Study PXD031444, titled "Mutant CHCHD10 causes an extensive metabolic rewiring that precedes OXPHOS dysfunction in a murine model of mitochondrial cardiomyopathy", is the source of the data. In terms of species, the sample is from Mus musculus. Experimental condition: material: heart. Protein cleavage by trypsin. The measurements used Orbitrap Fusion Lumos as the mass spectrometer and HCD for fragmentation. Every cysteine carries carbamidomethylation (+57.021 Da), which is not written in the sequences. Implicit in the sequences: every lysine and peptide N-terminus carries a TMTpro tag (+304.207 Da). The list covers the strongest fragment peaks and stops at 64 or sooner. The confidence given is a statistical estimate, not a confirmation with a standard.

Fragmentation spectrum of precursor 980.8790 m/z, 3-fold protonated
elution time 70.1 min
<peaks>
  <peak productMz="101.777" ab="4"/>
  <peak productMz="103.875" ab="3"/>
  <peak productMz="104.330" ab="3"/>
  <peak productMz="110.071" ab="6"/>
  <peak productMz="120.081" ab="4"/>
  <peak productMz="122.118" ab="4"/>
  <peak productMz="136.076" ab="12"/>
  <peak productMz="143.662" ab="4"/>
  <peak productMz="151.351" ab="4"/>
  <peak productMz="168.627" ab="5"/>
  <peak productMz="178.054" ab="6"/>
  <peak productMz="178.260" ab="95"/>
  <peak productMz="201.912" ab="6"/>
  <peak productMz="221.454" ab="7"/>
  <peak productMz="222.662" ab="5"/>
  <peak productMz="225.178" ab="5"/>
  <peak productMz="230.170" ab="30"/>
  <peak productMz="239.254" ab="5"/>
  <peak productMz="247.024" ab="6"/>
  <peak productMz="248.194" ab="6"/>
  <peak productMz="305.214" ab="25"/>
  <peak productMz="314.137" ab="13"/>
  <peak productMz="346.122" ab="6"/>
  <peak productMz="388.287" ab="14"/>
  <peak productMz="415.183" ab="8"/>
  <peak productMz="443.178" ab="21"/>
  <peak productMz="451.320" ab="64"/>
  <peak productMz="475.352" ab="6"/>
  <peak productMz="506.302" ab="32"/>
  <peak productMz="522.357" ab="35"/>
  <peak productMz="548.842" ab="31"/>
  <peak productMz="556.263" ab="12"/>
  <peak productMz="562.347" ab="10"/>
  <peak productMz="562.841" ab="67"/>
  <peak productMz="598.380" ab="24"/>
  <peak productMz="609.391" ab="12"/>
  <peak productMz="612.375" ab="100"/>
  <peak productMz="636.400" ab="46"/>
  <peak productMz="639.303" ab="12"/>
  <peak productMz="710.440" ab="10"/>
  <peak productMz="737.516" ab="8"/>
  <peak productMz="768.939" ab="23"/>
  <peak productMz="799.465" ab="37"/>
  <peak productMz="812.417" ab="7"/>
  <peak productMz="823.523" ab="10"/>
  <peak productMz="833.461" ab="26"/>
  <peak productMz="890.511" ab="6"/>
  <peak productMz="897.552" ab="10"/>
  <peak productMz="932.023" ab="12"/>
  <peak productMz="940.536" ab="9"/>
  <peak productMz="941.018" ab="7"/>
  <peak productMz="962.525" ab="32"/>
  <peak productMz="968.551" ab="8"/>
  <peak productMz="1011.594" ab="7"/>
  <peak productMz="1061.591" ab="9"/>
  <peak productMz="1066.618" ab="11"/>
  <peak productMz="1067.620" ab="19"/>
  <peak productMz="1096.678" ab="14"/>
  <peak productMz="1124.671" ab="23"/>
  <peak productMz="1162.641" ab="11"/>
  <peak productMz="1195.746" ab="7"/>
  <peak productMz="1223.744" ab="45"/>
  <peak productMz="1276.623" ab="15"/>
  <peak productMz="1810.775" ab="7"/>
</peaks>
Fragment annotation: 612.375 = b_5^2+, 562.841 = b_4^2+, 451.320 = y_1, 636.400 = y_3, 1223.744 = b_5, 799.465 = y_4, 522.357 = y_2, 506.302 = b_3^2+, 962.525 = y_5, 833.461 = b_9^2+, 305.214 = intact tag, 1124.671 = b_4, 768.939 = b_8^2+, 443.178 = int. PTDE, 1096.678 = a_4, 314.137 = int. PTD, 136.076 = imm(Y), 556.263 = int. PTDEI, 1162.641 = y_7, 897.552 = b_2, 1061.591 = y_6, 737.516 = b_1, 1195.746 = a_5, 1011.594 = b_3, 346.122 = int. TDE
Suggested sequence: KCNLVPTDEITVYYNAK
Estimated probability: 90%
Calculated mass: 2939.6248 Da
Precursor mass error: -3.3 ppm
Bonds covered: 14 of 16
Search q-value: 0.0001
Protein's organism: Mus musculus
Order not fixed by the main ion series: P6-D8